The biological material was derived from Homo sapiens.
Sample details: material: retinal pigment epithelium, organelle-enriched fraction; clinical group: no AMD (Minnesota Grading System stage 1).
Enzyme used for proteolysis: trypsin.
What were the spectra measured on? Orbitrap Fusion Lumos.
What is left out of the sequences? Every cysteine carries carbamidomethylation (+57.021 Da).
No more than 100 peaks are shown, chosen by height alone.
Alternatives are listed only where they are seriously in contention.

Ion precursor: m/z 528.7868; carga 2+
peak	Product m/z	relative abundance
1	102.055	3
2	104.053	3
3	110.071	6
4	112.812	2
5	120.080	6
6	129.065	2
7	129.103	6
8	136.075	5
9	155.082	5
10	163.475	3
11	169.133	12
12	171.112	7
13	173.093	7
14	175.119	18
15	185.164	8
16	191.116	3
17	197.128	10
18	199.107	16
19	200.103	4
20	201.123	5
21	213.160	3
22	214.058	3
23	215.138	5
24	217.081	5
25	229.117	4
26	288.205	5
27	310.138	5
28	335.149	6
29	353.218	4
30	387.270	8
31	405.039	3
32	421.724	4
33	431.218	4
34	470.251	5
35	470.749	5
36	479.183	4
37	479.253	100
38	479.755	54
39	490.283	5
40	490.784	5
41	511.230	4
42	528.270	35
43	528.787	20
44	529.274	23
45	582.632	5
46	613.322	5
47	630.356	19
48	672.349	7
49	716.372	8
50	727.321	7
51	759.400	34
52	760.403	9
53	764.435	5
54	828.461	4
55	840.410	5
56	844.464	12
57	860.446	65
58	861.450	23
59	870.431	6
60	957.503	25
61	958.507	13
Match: VPTEQDVLR
Estimated confidence: firm
PTMs: none; Formula: C45H77N13O16; Theoretical neutral mass: 1055.5611 Da; Mass error: -2.0 ppm; Share of listed intensity explained: 67%; Cleavages seen: 7 of 8; Precursor neutral mass: 1055.559 Da; Cleavage: one end was not made by the enzyme; Order not shown by the fragments: Q5-D6
Labelled peaks:
175.119	y1 +R
288.205	y2 +L
387.270	y3 +V
630.356	y5 +QD
759.400	y6 +E
860.446	y7 +T
957.503	y8 +P
479.253	y8²⁺
197.128	b2 +VP
421.724	y7-H2O²⁺
470.251	y8-H2O²⁺
169.133	a2
528.787	parent²⁺
171.112	internal PT-CO
185.164	internal VL-CO
199.107	internal PT
213.160	internal VL
102.055	imm(E)
470.749	y8-H2O²⁺ iso1
479.755	y8²⁺ iso1
760.403	y6 iso1
861.450	y7 iso1
958.507	y8 iso1